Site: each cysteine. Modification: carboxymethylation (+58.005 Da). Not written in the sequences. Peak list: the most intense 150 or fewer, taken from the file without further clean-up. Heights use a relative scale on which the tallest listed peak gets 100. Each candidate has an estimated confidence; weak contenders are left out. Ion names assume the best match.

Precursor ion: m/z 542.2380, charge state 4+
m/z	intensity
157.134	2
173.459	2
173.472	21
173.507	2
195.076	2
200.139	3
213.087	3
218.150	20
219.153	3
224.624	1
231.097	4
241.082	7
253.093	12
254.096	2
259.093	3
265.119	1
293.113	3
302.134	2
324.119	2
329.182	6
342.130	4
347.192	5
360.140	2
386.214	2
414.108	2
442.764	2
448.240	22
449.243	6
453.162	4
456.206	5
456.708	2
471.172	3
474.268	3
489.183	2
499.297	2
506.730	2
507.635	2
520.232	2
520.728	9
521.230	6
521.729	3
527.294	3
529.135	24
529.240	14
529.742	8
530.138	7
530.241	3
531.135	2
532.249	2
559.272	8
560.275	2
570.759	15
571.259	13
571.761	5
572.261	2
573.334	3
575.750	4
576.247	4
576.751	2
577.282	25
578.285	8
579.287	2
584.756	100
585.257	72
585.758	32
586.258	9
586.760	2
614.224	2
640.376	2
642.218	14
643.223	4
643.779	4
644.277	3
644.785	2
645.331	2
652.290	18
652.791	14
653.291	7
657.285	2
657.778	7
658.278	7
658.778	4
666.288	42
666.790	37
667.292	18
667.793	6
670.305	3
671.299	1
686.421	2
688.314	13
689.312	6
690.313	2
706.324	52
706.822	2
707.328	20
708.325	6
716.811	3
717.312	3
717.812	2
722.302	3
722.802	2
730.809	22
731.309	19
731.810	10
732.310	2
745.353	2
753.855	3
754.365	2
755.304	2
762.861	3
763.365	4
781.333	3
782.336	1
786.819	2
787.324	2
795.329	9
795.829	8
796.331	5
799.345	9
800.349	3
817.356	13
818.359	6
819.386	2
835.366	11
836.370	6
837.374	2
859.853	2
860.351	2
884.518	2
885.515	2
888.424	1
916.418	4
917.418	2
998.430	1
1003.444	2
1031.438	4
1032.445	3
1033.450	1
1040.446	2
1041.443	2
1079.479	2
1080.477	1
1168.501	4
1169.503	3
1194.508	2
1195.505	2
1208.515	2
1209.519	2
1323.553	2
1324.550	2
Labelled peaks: y2-H2O 200.139 | ET-H2O internal 213.087 | y2 218.150 | y2 iso1 219.153 | y4^2+ 224.624 | ET internal 231.097 | EE-H2O internal 241.082 | b2 253.093 | b2 iso1 254.096 | EE internal 259.093 | YE-CO internal 265.119 | YE internal 293.113 | TEA internal 302.134 | y3-H2O 329.182 | EET-H2O internal 342.130 | y3 347.192 | EET internal 360.140 | b3 414.108 | y4 448.240 | y4 iso1 449.243 | b7^2+ 456.206 | b7^2+ iso1 456.708 | EEET internal 489.183 | b8^2+ 520.728 | b8^2+ iso1 521.230 | b8^2+ iso2 521.729 | LREQ internal 527.294 | b4 529.135 | b4 iso1 530.138 | y5-H2O 559.272 | y5-H2O iso1 560.275 | b9-H2O^2+ 575.750 | b9-H2O^2+ iso1 576.247 | b9-H2O^2+ iso2 576.751 | y5 577.282 | y5 iso1 578.285 | y5 iso2 579.287 | b9^2+ 584.756 | b9^2+ iso1 585.257 | b9^2+ iso2 585.758 | b9^2+ iso3 586.258 | a5 614.224 | b5 642.218 | b5 iso1 643.223 | b10-H2O^2+ 657.285 | b10-NH3^2+ 657.778 | b10-NH3^2+ iso1 658.278 | b10-NH3^2+ iso2 658.778 | b10^2+ 666.288 | b10^2+ iso1 666.790 | b10^2+ iso2 667.292 | b10^2+ iso3 667.793 | y6-H2O 688.314 | y6-H2O iso1 689.312 | y6-H2O iso2 690.313 | y6 706.324 | y6 iso1 707.328 | y6 iso2 708.325 | b11-NH3^2+ 722.302 | b11-NH3^2+ iso1 722.802 | b11^2+ 730.809 | b11^2+ iso1 731.309 | b11^2+ iso2 731.810 | b11^2+ iso3 732.310 | y12-H2O^2+ 753.855 | b6 755.304 | y12^2+ 762.861 | y12^2+ iso1 763.365 | b12-NH3^2+ 786.819 | b12-NH3^2+ iso1 787.324 | b12^2+ 795.329 | b12^2+ iso1 795.829 | b12^2+ iso2 796.331 | y7-H2O 817.356 | y7-H2O iso1 818.359 | y7 835.366 | y7 iso1 836.370 | y7 iso2 837.374 | b13^2+ 859.853 | b13^2+ iso1 860.351 | y8 998.430 | b8 1040.446 | b8 iso1 1041.443 | b9 1168.501 | b9 iso1 1169.503
Proposed peptides:
* HDCDLLREQYEEETEAK, probability 99%
PTMs: only the fixed ones; Elemental formula: C89H136N24O37S; Monoisotopic mass: 2164.9219 Da; Precursor mass error: +0.5 ppm; Bonds covered: 14 of 16; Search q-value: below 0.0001; Observed mass: 2164.923 Da; Order taken from the database: H1-D2, A16-K17

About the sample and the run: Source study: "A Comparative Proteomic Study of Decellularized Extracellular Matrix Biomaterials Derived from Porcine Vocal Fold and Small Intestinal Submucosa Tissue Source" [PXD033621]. The sample was taken from Sus scrofa. Protease used: trypsin. Spectra were acquired on Orbitrap Fusion.